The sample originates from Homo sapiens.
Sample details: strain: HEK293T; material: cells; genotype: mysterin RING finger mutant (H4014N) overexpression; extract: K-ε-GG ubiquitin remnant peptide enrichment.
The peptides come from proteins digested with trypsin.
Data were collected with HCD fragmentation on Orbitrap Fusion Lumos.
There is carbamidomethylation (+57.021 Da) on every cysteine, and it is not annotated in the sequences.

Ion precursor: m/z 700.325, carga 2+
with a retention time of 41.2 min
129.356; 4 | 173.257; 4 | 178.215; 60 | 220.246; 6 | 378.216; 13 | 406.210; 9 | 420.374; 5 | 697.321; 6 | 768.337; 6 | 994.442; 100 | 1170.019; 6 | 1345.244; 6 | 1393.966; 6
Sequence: K(+114.04)YPEAAACYGR (90%)
Chemical formula: C60H90N18O19S; Calculated monoisotopic mass: 1398.6350 Da; Explained intensity: 58%; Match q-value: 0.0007; Protein: E3 ubiquitin-protein ligase CHIP (STUB1, Q9UNE7); Residues: 41-51; Protein's organism: Homo sapiens; Observed mass: 1398.635 Da; Residues the ladder does not order: K1-Y2, P3-E4, A6-R11
Assigned peaks: {"a2": 378.22, "b2": 406.21, "y6": 697.32, "y7": 768.34, "y9": 994.44}